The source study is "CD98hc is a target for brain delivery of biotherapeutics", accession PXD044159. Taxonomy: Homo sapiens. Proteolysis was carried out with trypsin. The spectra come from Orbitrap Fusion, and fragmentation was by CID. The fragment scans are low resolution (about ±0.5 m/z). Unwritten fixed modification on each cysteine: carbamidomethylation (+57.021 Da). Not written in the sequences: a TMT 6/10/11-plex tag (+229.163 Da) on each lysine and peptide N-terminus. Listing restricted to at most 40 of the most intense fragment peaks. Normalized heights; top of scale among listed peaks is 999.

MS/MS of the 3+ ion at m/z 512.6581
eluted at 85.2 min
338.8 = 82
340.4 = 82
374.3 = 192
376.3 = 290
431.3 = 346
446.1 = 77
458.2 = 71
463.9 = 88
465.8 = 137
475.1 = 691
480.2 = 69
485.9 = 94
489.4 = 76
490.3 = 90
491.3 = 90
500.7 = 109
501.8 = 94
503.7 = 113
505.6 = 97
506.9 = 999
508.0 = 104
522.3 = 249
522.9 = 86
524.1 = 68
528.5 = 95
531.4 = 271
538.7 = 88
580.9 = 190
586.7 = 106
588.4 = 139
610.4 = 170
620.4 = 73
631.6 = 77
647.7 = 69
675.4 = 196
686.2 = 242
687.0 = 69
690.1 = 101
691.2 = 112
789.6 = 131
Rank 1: LPGLHNSLVK
Probability: 90%
Precursor mass error: -5.0 ppm | Bond coverage: 6 of 9 | Protein's organism: Homo sapiens | Observed mass: 1534.952 Da
Interpreted peaks: y1 = 376.3, y3 = 588.4, y4 = 675.4, y5 = 789.6, y6++ = 463.9, b4 = 610.4, b5++ = 374.3, b6++ = 431.3, b7++ = 475.1, b8++ = 531.4, b9++ = 580.9, b8-H2O++ = 522.3, parent-H2O+++ = 506.9